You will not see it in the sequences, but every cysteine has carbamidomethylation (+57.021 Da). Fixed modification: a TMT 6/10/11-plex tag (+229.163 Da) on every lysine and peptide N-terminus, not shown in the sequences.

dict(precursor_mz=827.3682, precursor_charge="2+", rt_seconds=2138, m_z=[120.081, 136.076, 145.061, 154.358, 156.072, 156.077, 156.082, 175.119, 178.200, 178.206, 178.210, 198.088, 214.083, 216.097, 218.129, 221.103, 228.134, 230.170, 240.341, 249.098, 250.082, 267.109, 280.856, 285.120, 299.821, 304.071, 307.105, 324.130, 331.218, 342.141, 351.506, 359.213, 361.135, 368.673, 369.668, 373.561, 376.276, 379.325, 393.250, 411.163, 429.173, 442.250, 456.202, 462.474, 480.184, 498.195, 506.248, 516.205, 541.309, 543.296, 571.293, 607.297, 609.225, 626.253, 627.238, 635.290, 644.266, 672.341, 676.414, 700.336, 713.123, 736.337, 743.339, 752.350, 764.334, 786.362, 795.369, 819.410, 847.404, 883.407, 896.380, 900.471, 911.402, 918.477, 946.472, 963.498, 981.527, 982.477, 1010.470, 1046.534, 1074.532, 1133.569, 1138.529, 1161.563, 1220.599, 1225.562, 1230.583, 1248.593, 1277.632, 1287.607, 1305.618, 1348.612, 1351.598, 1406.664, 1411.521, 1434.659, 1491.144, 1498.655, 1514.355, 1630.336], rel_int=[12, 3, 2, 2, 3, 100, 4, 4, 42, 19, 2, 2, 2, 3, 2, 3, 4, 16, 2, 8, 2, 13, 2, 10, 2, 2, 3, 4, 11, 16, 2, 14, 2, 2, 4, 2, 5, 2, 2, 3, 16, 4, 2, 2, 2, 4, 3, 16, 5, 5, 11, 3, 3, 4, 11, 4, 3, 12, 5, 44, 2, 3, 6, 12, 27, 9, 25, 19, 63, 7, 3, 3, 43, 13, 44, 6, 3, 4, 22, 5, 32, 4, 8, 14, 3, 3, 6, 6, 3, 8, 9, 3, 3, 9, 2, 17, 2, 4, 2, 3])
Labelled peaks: 156.077 = y1 +H | 285.120 = y2 +E | 342.141 = y3 +G | 429.173 = y4 +S | 516.205 = y5 +S | 644.266 = y6 +Q | 743.339 = y7 +V | 359.213 = b1 +E | 506.248 = b2 +M(+15.99) | 635.290 = b3 +E | 764.334 = b4 +E | 911.402 = b5 +F | 1010.470 = b6 +V | 1138.529 = b7 +Q | 1225.562 = b8 +S | 1498.655 = b11 +SGE | 267.109 = y2-H2O | 324.130 = y3-H2O | 411.163 = y4-H2O | 498.195 = y5-H2O | 626.253 = y6-H2O | 627.238 = y6-NH3 | 442.250 = b2-CH4SO | 571.293 = b3-CH4SO | 700.336 = b4-CH4SO | 847.404 = b5-CH4SO | 946.472 = b6-CH4SO | 1074.532 = b7-CH4SO | 1161.563 = b8-CH4SO | 1248.593 = b9-CH4SO | 1305.618 = b10-CH4SO | 1351.598 = b10-H2O | 1434.659 = b11-CH4SO | 331.218 = a1 | 607.297 = a3 | 736.337 = a4 | 883.407 = a5 | 982.477 = a6 | 795.369 = parent-CH4SO(2+) | 361.135 = int. SSGE | 120.081 = imm F | 230.170 = cleaved tag
Proposed sequence: EM(+15.99)EEFVQSSGEH
Posterior probability: 99%
PTMs: oxidation on M2
Monoisotopic mass: 1652.7191 Da
Matched intensity: 69%
Bond coverage: 11 of 11
Termini: one end was not made by the enzyme

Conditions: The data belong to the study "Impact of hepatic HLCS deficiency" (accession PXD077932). The analysed material came from Mus musculus. Experimental condition: run type: fraction series; material: liver; genotype: Hlcs floxed; time: 24 h fasted; tmt mix: eGFP-injected control and iCre-injected Hlcs liver knockout; fraction: 22. Peptides were produced with trypsin as the protease. Mass spectrometer: Orbitrap Fusion Lumos. Fragmentation method: HCD.